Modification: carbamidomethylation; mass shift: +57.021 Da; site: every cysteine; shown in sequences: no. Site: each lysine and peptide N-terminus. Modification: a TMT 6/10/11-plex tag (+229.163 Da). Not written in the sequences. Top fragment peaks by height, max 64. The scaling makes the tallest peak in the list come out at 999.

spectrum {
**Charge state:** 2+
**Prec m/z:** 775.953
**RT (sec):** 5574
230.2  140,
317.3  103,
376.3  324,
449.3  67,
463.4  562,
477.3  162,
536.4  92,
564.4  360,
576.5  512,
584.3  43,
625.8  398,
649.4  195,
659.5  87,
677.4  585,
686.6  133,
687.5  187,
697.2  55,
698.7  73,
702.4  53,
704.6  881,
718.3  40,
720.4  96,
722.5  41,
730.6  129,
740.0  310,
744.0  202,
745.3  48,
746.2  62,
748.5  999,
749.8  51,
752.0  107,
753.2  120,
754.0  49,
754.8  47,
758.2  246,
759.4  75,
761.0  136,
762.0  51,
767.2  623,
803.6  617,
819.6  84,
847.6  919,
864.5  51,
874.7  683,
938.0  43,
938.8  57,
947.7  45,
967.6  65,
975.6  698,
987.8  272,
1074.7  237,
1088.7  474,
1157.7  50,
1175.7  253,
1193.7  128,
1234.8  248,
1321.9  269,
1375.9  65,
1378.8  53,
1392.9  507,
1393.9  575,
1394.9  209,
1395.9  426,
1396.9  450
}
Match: SCSLAVQLSK (prob. 99%)
Molecular formula: C61[13C]8H121N15[15N]2O20S; Calculated monoisotopic mass: 1549.8904 Da; Matched intensity: 67%; Precursor neutral mass: 1549.891 Da; Termini: one end was not made by the enzyme
Ion assignments: 748.5 b(5), 847.6 b(6), 704.6 y(4), 975.6 b(7), 874.7 y(6), 767.2 p-H2O(2+), 803.6 y(5), 677.4 b(4), 463.4 y(2), 576.5 y(3), 1088.7 b(8), 564.4 b(3), 376.3 y(1), 987.8 y(7), 1175.7 b(9), 1234.8 y(9), 1074.7 y(8), 649.4 a(4), 687.5 y(4)-NH3, 477.3 b(2), 686.6 y(4)-H2O, 730.6 b(5)-H2O, 317.3 b(1), 720.4 a(5), 536.4 a(3), 659.5 b(4)-H2O, 449.3 a(2), 1157.7 b(9)-H2O, 947.7 a(7)

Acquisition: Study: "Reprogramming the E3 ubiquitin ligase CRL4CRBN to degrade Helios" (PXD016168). Source species: Homo sapiens. Recorded for this sample: run type: fraction series; strain: Jurkat; material: cells; health: T-cell acute lymphoblastic leukemia cell line; time: 4 hours; tmt channels: vehicle (DMSO) x3, ALV1 1 µM, ALV2 1 µM; fraction: 20. Enzyme used for proteolysis: trypsin. The fragmentation method was CID, and the measurements were made on Orbitrap Fusion Lumos. The fragment scans are low resolution (about ±0.5 m/z).